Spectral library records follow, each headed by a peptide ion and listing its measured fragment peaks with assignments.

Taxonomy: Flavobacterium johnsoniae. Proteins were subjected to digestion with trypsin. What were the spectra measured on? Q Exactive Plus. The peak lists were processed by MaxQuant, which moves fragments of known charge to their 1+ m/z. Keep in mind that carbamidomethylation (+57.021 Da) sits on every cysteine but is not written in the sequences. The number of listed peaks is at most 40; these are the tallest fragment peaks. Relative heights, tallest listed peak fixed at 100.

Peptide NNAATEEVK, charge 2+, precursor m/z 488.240
84.081:31% immonium K-NH3
87.056:56% a1
88.040:52%
116.071:37%
129.102:32% y1-H2O
130.086:18% y1-NH3
147.113:40% y1
184.072:41%
195.041:24%
201.098:12% a2
212.066:51% b2-NH3
229.093:81% b2
246.181:41% y2
266.076:26%
283.103:32% b3-NH3
300.129:35% b3
326.145:12%
357.212:14% y3-H2O
360.139:16% internal TEE
368.159:12%
375.223:12% y3
384.645:18%
400.984:20%
418.995:59%
431.175:13% internal ATEE
442.157:13%
504.265:22% y4
605.314:85% y5
676.350:100% y6
729.333:16%
736.309:22%
747.387:85% y7
769.283:25%
844.396:17% y8-NH3
849.360:16%
851.338:26%
854.386:13%
871.411:13%
884.307:19%
941.422:19%
Posterior probability: 0.99

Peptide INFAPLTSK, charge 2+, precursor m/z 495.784
72.082:18%
74.061:8% immonium T
84.045:6%
84.081:31% immonium K-NH3
85.011:14%
86.097:100% immonium L/I
92.017:12%
120.081:32% immonium F
129.102:44% y1-H2O
130.086:22% y1-NH3
136.076:24%
147.113:43% y1
175.996:6%
176.020:31%
183.113:8%
187.144:32%
194.006:11%
211.108:6% b2-NH3
215.139:10%
228.134:17% b2
258.023:49%
260.019:42%
276.171:7%
278.009:93%
294.181:48%
335.192:9% y3
435.011:8%
545.330:35% y5
569.340:27%
616.371:10% y6
672.321:14%
679.377:6%
680.367:7%
697.387:63%
732.403:18%
763.437:15% y7
817.478:6%
845.479:6%
877.484:8% y8
991.589:38%
Posterior probability: 0.99

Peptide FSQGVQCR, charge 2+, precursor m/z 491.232
70.066:3%
72.081:11% immonium V
84.045:15% immonium Q-NH3
84.081:4%
86.097:4%
91.058:5%
101.071:40% immonium Q
105.066:5%
120.081:100% immonium F
129.102:6%
130.086:3%
162.091:7%
175.119:9% y1
178.053:4%
189.103:3%
207.113:31% a2
210.024:3%
216.098:7% internal SQ
217.098:3% b2-H2O
235.107:11% b2
240.133:3%
285.156:3% internal QGV
335.149:14% y2
344.191:3%
345.155:6% b3-H2O
374.182:3% y6(2+)
402.982:4%
419.994:3%
420.993:16%
446.180:12% y3-NH3
463.208:30% y3
562.277:8% y4
619.297:88% y5
729.344:38%
730.331:18% y6-NH3
747.355:37% y6
781.339:10%
816.371:6% y7-H2O
834.387:27% y7
844.365:3%
Posterior probability: 0.99